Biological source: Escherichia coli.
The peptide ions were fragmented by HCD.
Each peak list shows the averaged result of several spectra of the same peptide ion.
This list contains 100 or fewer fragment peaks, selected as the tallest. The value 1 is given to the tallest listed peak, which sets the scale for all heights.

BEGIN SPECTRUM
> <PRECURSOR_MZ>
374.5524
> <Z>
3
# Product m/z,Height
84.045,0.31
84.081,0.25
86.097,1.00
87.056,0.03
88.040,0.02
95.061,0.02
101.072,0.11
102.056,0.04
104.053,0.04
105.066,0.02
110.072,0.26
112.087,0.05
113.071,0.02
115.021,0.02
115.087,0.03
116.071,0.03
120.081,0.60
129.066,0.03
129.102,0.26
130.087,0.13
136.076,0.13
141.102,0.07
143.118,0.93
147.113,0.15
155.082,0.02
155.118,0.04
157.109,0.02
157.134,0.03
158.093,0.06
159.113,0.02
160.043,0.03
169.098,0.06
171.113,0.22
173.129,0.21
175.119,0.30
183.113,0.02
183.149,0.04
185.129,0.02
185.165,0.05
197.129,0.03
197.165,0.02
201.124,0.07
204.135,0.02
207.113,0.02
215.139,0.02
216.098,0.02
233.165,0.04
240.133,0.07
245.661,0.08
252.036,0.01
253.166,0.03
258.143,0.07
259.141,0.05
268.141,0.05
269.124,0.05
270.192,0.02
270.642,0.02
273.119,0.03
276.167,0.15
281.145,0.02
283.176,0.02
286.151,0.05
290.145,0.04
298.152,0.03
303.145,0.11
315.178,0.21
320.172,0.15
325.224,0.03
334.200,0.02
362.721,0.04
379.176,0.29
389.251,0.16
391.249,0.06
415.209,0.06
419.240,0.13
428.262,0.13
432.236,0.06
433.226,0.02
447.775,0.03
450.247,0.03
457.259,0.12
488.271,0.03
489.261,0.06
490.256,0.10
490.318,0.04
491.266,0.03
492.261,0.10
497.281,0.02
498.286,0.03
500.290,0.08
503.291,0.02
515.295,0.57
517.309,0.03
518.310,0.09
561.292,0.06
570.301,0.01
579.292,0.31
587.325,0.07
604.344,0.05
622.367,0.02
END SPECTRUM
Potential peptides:
  YRVVSQITR (0.99)
Chemical formula: C49H84N16O14
Calculated mass: 1120.6353 Da
Intensity explained: 31%
From protein: Succinylglutamate desuccinylase (astE, P76215)
Residues: 251-259
Organism: Escherichia coli
Peaks accounted for: 84.045 = imm(Q-17) | 86.097 = imm(L/I) | 101.072 = imm(Q) | 112.087 = imm(R-17) | 136.076 = imm(Y) | 157.109 = y1-18 | 158.093 = y1-17 | 175.119 = y1 | 259.141 = y2-17 | 276.167 = y2 | 303.145 = b2-17 | 320.172 = b2 | 389.251 = y3 | 391.249 = a3 | 419.240 = b3 | 490.318 = a4 | 517.309 = y4 | 518.310 = b4 | 587.325 = b5-18 | 604.344 = y5